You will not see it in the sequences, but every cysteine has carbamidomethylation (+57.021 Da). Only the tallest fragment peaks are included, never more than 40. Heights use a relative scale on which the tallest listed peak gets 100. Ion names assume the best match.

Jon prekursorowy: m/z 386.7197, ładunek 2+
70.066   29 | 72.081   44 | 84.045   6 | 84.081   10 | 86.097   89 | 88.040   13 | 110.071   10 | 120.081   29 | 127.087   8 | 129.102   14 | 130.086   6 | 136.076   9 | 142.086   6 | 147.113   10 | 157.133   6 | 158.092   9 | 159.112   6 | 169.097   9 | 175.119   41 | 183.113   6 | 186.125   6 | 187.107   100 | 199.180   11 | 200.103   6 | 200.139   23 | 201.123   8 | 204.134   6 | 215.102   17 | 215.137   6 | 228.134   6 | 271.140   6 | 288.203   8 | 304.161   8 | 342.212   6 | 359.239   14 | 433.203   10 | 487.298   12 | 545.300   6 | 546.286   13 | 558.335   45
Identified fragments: {"72.081": "imm V", "84.045": "imm Q-NH3", "86.097": "imm L/I", "88.040": "a1", "158.092": "y1-NH3", "175.119": "y1", "187.107": "a2", "200.103": "int. AQ", "215.102": "b2", "271.140": "int. AQA", "288.203": "y2", "342.212": "y3-NH3", "359.239": "y3", "487.298": "y4", "558.335": "y5"}
Possible identities: {"DVAQALR": "very strong, 99%"}
Modified residues: none; Formula: C32H57N11O11; Share of listed intensity explained: 62%; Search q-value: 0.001; Protein: Talin-1 isoform X1 (tln1, A0A8M2B1K5); Residues: 1141-1147; Observed mass: 771.425 Da; Order not shown by the fragments: D1-V2

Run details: The sample was obtained from Danio rerio. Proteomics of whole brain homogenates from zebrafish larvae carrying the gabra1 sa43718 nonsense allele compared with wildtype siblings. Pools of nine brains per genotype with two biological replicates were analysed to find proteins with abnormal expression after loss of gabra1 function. Sample details: material: whole brain homogenate. Cleavage enzyme: trypsin. Data acquired on Q Exactive.